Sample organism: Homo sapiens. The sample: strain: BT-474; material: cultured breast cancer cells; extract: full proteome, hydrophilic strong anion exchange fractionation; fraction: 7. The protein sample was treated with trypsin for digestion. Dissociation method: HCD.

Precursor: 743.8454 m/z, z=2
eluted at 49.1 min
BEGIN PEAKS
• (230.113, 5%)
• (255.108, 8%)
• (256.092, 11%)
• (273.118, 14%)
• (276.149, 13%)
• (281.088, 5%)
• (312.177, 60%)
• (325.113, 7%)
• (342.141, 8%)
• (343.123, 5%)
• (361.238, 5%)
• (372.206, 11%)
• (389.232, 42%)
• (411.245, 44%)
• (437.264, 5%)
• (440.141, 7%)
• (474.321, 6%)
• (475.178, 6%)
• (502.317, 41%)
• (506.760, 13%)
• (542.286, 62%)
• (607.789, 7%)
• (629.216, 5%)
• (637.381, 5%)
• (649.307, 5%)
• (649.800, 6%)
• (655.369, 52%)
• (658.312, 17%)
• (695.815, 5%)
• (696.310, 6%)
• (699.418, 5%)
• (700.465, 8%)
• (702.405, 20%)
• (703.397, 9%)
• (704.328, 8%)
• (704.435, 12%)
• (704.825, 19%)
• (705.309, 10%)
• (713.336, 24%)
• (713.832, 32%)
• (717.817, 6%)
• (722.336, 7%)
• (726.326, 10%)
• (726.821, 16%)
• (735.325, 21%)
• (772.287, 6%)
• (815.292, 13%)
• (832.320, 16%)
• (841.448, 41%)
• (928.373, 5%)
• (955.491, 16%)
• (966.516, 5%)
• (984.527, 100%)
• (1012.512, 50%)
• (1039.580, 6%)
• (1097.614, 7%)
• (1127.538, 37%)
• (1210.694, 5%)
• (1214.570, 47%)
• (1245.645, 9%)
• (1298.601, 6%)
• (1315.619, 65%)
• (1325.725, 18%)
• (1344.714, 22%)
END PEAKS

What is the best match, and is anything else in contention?
[Carbamyl]-QTSDGNWLMVHR
Estimated confidence: 0.99
Other candidates: nothing close

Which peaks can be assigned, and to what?
b2-H2O at 255.108, b2-NH3 at 256.092, b2 at 273.118, y2 at 312.177, b3-H2O at 342.141, b3-NH3 at 343.123, y3 at 411.245, b4 at 475.178, y8^2+ at 506.760, y4 at 542.286, y10^2+ at 607.789, b6-NH3 at 629.216, y11-H2O^2+ at 649.307, y11-NH3^2+ at 649.800, y5 at 655.369, y11^2+ at 658.312, parent-NH3^2+ at 735.325, b7-NH3 at 815.292, b7 at 832.320, y6 at 841.448, b8-NH3 at 928.373, y7 at 955.491, y8 at 1012.512, y9 at 1127.538, y10 at 1214.570, y11-NH3 at 1298.601, y11 at 1315.619

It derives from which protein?
Copine-3 (CPNE3, O75131), residues 168 to 179.

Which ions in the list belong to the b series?
b2, b4 and b7.

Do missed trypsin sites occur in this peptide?
Missed sites: 0.

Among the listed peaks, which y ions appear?
y2, y3, y4, y5, y6, y7, y8, y9, y10 and y11.